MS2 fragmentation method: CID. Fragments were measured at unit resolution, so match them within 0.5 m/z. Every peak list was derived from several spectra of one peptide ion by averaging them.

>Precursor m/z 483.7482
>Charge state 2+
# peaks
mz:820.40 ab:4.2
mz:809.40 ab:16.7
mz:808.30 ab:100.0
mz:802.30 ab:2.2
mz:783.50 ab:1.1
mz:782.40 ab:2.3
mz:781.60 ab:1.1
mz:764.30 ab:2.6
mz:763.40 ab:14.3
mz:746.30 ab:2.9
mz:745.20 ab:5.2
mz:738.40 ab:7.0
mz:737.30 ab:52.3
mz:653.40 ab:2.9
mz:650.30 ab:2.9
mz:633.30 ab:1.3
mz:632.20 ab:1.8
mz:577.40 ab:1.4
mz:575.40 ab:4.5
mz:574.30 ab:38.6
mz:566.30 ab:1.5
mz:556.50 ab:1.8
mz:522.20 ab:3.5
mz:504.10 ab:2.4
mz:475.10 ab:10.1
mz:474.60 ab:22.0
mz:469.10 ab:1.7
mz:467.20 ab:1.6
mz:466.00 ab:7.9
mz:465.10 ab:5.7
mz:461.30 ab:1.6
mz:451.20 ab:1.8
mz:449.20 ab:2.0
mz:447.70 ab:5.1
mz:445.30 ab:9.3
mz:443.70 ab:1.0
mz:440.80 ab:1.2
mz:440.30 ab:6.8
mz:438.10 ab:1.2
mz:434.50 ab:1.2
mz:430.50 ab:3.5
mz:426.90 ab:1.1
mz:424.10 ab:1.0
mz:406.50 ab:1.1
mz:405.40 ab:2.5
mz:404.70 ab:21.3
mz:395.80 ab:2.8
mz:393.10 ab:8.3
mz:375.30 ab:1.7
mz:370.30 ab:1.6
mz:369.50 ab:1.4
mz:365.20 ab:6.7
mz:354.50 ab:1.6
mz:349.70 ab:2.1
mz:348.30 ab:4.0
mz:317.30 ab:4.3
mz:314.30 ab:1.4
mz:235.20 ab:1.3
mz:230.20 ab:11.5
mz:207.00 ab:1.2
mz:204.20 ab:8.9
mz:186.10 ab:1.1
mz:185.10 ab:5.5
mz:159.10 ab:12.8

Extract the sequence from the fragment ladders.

In neutral form, the 2+ precursor at m/z 483.7482 has a mass of 965.482 Da.

y series from the C-terminal end, starting value H2O + H+ (19.018):
y2 204.20: +185.18 = maybe A + N, or G + K/Q; order not shown
y3 317.30: +113.10 = L/I
y4 445.30: +128.00 = K/Q
y5 574.30: +129.00 = E
y6 737.30: +163.00 = Y
y7 808.30: +71.00 = A
From the end of the y ladder to the whole peptide (MH+): 158.19 = maybe A + S, or G + T; order not shown

b series | from N-terminus | start H+ (1.007):
b2 159.10: +158.09 = maybe A + S, or G + T; order not shown
b3 230.20: +71.10 = A
b4 393.10: +162.90 = Y
b5 522.20: +129.10 = E
b6 650.30: +128.10 = K/Q
b7 763.40: +113.10 = L/I
b8 820.40: +57.00 = G
Gap between the last b ion and the whole peptide (MH+, less water): 128.08 = K/Q

What the steps support is [158.09]AYE(K/Q)LG(K/Q); they leave the rest open. Mass does not tell L from I, so L stands for either.

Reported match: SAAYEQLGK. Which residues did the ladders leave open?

- SA: calculated 158.069, observed 158.09
Its calculated mass is 965.482 Da, and the precursor gives 965.482.

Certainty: near certain, 99%
Annotated peaks: 159.10 b_2 | 204.20 y_2 | 230.20 b_3 | 317.30 y_3 | 365.20 a_4 | 393.10 b_4 | 404.70 y_7++ | 440.30 y_8++ | 445.30 y_4 | 474.60 p-H2O++ | 522.20 b_5 | 574.30 y_5 | 575.40 y_5 iso1 | 650.30 b_6 | 737.30 y_6 | 738.40 y_6 iso1 | 763.40 b_7 | 764.30 b_7 iso1 | 802.30 b_8-H2O | 808.30 y_7 | 809.40 y_7 iso1 | 820.40 b_8